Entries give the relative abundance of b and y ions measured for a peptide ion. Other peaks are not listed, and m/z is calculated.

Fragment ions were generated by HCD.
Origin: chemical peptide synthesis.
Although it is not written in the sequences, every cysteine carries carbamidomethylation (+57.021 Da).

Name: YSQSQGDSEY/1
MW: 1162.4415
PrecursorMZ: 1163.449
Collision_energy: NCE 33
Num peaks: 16
182.081 91 y1
251.103 454 b2
311.124 104 y2
379.161 739 b3
398.156 117 y3
466.193 999 b4
513.183 78 y4
570.204 195 y5
594.252 428 b5
651.273 182 b6
698.263 493 y6
766.300 454 b7
785.295 337 y7
853.332 234 b8
913.353 104 y8
982.375 143 b9

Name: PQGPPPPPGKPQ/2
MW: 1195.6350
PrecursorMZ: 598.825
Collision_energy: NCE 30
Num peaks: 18
147.076 440 y1
226.119 729 b2
244.129 999 y2
283.140 400 b3
312.179 70 y6 2+
360.706 130 y7 2+
380.193 160 b4
409.232 240 y8 2+
457.758 659 y9 2+
486.269 190 y10 2+
526.298 120 y5
550.298 100 y11 2+
623.351 440 y6
720.404 549 y7
817.457 729 y8
914.509 270 y9
953.520 370 b10
971.531 759 y10

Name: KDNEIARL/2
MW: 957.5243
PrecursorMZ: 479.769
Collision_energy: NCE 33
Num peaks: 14
132.102 170 y1
244.129 150 b2
288.203 60 y2
358.172 20 b3
359.240 230 y3
414.222 110 b7 2+
472.324 300 y4
487.215 30 b4
600.299 30 b5
601.367 160 y5
671.336 20 b6
715.410 549 y6
827.437 10 b7
830.437 999 y7